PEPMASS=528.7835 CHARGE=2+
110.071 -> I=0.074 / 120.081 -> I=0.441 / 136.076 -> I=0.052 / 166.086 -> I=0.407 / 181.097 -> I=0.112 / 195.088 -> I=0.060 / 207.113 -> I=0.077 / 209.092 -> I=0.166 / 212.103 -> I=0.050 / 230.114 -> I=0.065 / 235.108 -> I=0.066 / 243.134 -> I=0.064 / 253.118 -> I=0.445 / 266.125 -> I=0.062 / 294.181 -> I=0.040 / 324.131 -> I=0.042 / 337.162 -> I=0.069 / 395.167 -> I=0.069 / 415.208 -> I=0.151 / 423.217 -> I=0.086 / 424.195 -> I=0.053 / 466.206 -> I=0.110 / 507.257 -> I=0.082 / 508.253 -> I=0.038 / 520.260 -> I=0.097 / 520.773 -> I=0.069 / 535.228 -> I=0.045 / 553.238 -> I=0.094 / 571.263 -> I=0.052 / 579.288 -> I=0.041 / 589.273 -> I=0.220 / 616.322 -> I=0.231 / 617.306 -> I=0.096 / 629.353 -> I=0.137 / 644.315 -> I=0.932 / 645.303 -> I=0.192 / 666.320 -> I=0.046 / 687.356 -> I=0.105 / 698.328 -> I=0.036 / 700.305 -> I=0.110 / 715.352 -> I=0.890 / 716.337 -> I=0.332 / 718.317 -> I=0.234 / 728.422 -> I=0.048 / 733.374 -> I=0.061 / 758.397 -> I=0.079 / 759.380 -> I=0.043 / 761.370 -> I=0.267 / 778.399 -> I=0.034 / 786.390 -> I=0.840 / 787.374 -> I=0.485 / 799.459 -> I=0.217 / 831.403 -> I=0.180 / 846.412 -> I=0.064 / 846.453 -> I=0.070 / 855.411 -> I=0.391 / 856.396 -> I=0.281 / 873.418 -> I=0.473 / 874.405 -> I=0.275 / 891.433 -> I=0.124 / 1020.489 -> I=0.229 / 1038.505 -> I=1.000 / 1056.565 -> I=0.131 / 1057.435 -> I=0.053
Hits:
1) QEAVGRHIF [fairly high, 90%]
Modifications: none; Calculated mass: 1055.5512 Da; Bonds covered: 5 of 8
Annotation: {"y1": 166.086, "y5": 629.353, "y6": 728.422, "y7": 799.459, "b7": 778.399, "b7-NH3": 761.370, "a2": 230.114, "precursor": 1056.565, "imm H": 110.071, "imm F": 120.081}

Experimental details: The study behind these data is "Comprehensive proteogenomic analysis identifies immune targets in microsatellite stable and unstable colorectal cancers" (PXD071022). Sample: Homo sapiens. Conditions of this sample: material: primary tumor tissue (sigmoid colon); clinical group: colon adenocarcinoma; extract: HLA class I peptides (W6/32 immunoprecipitation). Protease digestion: not performed. Data were collected on Orbitrap Ascend.